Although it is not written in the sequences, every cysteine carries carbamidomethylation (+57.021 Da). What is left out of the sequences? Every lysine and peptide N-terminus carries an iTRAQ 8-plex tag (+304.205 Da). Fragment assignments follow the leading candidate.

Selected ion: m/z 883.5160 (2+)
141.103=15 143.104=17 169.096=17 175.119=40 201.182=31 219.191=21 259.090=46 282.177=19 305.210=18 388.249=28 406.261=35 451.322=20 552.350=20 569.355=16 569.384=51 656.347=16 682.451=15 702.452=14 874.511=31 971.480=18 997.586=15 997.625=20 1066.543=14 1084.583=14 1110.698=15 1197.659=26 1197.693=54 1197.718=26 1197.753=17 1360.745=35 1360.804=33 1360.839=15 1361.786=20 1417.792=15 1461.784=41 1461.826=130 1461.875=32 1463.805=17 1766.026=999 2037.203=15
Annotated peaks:
ion	m/z
y1	175.12
y5	569.38
y6	682.45
y9	997.59
y10	1110.70
y11	1197.72
y12	1360.80
b1	406.26
b3	656.35
b6	971.48
b7	1084.58
b8	1197.66
y5-NH3	552.35
precursor-H2O(2+)	874.51
precursor	1766.03
Possible identities:
#1 TYSIDSLLPALLR: very strong, 99%
Mods: only the fixed ones
Elemental formula: C74[13C]7H136N19[15N]O23
Mass error: -6.7 ppm
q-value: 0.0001

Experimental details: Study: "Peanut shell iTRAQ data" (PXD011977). In terms of species, the sample is from Arachis hypogaea. Conditions of this sample: run type: fraction series; material: shell; extract: high-pH reversed-phase peptide fraction; itraq channels: mixed treatment conditions. Peptides were generated by digestion with trypsin. Instrument for these spectra: TripleTOF 5600.